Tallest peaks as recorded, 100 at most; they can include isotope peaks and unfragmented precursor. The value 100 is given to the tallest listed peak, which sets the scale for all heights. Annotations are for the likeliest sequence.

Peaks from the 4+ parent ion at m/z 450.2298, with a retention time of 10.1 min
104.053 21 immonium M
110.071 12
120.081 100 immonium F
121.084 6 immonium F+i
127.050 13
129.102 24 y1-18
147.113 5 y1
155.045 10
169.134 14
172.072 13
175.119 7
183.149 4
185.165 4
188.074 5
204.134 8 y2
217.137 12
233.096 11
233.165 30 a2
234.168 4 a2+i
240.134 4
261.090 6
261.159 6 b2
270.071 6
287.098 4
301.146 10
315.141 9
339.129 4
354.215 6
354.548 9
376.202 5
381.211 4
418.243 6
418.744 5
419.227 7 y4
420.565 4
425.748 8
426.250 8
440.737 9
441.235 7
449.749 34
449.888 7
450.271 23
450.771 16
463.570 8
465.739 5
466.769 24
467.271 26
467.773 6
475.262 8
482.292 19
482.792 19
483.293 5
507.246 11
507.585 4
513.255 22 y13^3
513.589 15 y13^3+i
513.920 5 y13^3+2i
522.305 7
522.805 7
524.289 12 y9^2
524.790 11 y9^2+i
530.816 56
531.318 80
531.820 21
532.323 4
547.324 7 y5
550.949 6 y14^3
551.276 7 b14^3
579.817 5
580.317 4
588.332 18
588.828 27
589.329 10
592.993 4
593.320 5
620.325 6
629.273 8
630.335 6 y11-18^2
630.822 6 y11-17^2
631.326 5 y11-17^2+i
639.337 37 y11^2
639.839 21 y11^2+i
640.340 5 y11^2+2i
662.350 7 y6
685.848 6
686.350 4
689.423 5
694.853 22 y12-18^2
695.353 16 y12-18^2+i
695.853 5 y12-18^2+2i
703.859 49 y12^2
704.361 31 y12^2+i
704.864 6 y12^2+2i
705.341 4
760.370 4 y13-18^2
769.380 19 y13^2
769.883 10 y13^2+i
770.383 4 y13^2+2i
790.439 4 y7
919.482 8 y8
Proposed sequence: FLMETEKEKDKSQGK (good, 90%)
Modified residues: none
Molecular formula: C77H128N20O27S
Intensity explained: 44%
Backbone bonds with an ion: 12 of 14
Protein: Uncharacterized protein (Amuc_1910, B2UNK8)
Organism: Akkermansia muciniphila
Observed mass: 1796.890 Da
Order not fixed by the main ion series: T5-E6, S12-Q13

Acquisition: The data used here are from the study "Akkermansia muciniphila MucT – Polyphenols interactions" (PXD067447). Sampled organism(s): Akkermansia muciniphila ATCC BAA-835. Experimental condition: strain: MucT (ATCC BAA-835); material: cells; medium: basal medium; treatment: vehicle control; time: 12 h. Digestion: trypsin. The peptide ions were fragmented by HCD; the mass spectrometer was Orbitrap Exploris 480.